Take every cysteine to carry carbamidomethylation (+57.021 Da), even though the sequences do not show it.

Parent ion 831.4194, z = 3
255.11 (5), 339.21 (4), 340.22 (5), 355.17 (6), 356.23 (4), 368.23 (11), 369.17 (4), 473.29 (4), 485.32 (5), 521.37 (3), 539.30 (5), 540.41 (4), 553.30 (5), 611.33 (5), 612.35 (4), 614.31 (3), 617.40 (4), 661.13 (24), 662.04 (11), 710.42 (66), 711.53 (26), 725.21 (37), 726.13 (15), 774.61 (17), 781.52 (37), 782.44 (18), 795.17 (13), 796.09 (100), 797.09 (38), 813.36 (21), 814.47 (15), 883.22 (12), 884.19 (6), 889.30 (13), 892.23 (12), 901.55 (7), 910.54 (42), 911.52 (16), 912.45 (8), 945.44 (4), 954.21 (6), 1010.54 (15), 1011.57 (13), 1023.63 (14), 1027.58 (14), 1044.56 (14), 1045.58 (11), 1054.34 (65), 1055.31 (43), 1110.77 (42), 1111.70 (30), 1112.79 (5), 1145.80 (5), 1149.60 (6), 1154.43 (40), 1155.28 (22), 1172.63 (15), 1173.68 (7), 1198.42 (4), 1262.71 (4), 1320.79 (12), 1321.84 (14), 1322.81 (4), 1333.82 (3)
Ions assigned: y3 (485.32), y5 (710.42), y6 (781.52), y7 (910.54), y8 (1023.63), y11 (1320.79), y11^2 (661.13), y12^2 (725.21), y13^2 (774.61), y15^2 (889.30), y17^2 (1010.54), y18^2 (1054.34), y20^2 (1154.43), b5 (473.29), b9 (945.44), b10 (1044.56), b11 (1172.63), b17^2 (892.23), b3-H2O (255.11), b4-H2O (368.23), b8-NH3 (813.36), b10-NH3 (1027.58), b17-H2O^2 (883.22), y19^2 or y9 (1110.77), y5+i (711.53), y6+i (782.44), y7+i (911.52), b10+i (1045.58), b11+i (1173.68)
Leading candidate: GQSISNENDVKPISIEAPQFYR
Estimated probability: 99%
Theoretical neutral mass: 2491.2343 Da; Precursor error: +0.8 ppm; Bond coverage: 12 of 21; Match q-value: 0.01; Protein match: SWI/SNF complex subunit SWI3 (SWI3, P32591); Location: 800-821; Organism: Saccharomyces cerevisiae; Precursor neutral mass: 2491.236 Da; Specificity: one end was not made by the enzyme

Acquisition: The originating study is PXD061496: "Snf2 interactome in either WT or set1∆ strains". The sample analysed here came from Saccharomyces cerevisiae. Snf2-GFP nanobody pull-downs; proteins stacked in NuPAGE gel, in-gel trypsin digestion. Sample conditions: material: Snf2-GFP affinity purification; extract: GFP nanobody pull-down, in-gel trypsin digest. Protease: trypsin. Mass spectrometer used: Orbitrap Fusion. Expect fragment mass errors of up to 0.5 m/z.